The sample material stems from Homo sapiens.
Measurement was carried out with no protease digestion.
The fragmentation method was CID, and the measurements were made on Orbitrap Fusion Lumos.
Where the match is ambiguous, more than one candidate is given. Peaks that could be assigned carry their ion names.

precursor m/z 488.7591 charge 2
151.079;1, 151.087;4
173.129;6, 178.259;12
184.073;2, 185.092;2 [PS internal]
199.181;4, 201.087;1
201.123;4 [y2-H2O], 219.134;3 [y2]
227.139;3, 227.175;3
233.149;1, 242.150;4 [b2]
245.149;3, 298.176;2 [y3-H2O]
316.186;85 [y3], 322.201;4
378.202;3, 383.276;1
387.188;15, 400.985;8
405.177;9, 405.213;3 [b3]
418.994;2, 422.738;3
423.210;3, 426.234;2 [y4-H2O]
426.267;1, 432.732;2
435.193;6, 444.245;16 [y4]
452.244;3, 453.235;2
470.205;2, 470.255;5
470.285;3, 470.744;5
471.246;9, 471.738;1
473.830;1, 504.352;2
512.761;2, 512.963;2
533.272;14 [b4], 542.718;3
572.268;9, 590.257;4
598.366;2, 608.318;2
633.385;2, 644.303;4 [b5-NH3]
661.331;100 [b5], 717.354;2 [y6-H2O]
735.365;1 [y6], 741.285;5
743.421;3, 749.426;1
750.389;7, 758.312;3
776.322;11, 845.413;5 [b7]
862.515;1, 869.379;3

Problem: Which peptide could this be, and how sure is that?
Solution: LQYQQPSI - 99%

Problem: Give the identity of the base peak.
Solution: The signal at m/z 661.331 corresponds to b5, namely the first 5 residues (LQYQQ), charge 1+.

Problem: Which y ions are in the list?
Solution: y2, y3, y4 and y6.